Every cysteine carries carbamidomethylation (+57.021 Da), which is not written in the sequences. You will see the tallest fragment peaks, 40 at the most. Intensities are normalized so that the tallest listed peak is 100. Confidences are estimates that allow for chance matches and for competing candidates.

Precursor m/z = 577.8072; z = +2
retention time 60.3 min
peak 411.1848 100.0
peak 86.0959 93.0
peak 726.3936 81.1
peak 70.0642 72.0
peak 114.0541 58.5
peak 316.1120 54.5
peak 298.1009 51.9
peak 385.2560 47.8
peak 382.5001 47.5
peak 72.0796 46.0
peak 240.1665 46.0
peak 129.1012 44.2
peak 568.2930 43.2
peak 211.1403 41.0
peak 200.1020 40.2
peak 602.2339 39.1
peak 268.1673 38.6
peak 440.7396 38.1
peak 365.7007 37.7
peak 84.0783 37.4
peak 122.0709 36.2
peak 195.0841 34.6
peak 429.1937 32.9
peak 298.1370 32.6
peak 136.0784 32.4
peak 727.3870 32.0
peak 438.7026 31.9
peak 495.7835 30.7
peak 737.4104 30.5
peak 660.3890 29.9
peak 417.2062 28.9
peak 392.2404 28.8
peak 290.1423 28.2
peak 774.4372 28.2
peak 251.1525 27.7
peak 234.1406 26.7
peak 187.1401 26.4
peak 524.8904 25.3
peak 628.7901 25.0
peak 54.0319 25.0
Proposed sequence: [+42.0106]-ADSIFGHPLR 0.90
Mods: acetylation on the N-terminus
Calculated monoisotopic mass: 1153.5880 Da
Intensity explained: 36%
Backbone bonds with an ion: 4 of 9
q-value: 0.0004
Protein match: SHSP domain-containing protein (L484_005024, W9RRW7)
Identified fragments:
70.0642	imm. P
86.0959	imm. L/I
114.0541	b1
298.1009	b3-H2O
316.1120	b3
385.2560	y3
411.1848	b4-H2O
429.1937	b4
726.3936	y6

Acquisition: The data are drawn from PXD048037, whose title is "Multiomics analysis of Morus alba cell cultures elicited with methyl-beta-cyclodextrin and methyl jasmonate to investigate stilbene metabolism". Organism of origin: Morus alba. The sample: material: suspension culture cells; extract: total protein, phenol extraction, tryptic digest; time: 24 h. The peptides result from digestion with trypsin. Spectra from 6550 iFunnel Q-TOF LC/MS, fragmentation method CID.